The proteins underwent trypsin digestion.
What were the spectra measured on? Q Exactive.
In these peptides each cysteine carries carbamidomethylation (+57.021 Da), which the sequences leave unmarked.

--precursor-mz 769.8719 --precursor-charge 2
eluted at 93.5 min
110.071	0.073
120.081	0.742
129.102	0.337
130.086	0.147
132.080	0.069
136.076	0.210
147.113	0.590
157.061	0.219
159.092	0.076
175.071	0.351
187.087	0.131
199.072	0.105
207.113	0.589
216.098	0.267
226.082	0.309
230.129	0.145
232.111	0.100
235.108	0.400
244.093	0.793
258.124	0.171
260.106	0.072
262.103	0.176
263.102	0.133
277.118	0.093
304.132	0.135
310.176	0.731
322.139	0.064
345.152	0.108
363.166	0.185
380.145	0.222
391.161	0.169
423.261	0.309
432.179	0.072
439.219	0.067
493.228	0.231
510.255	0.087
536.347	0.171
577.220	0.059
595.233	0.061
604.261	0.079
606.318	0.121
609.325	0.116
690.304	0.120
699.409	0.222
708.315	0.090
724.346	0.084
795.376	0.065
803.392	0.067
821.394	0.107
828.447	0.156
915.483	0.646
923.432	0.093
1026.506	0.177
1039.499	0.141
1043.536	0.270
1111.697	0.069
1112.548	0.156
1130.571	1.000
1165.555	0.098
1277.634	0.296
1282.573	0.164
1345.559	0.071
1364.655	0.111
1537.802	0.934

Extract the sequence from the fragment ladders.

Charge 2+ and m/z 769.8719 put the neutral mass of the precursor at 1537.729 Da.

The y ions, taken from the C-terminus, build up from water plus a proton (19.018):
y1 147.113: +128.095 = K
y2 310.176: +163.063 = Y
y3 423.261: +113.085 = L/I
y4 536.347: +113.086 = L/I
y5 699.409: +163.062 = Y
y6 828.447: +129.038 = E
y7 915.483: +87.036 = S
y8 1043.536: +128.053 = Q
y9 1130.571: +87.035 = S
y10 1277.634: +147.063 = F
y11 1364.655: +87.021 = S
Spacing between the final y ion and MH+: 174.08 = maybe S + S

From a start of one proton (1.007), the b ions read from the N-terminal end:
b2 175.071: +174.064 = maybe S + S
b3 262.103: +87.032 = S

Reading, N- to C-terminus: [174.064]SFSQSEYLLYK (unresolved stretches are given as masses). Leu and Ile weigh the same, so both are written L.

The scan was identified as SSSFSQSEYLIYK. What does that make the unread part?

The gap of 174.064 is SS, calculated 174.064.
Calculated mass 1537.730 Da; observed 1537.729 Da.

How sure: 99%
Ion assignments:
mz,ion
120.081,imm F
129.102,y1-H2O
130.086,y1-NH3
136.076,imm Y
147.113,y1
157.061,b2-H2O
175.071,b2
207.113,int(SF-CO)
216.098,int(SQ)
235.108,int(SF)
244.093,b3-H2O
262.103,b3
310.176,y2
322.139,int(SSF)
363.166,int(FSQ)
380.145,int(SEY)
391.161,b4-H2O
423.261,y3
493.228,int(SEYL)
536.347,y4
699.409,y5
828.447,y6
915.483,y7
1026.506,y8-NH3
1043.536,y8
1112.548,y9-H2O
1130.571,y9
1277.634,y10
1364.655,y11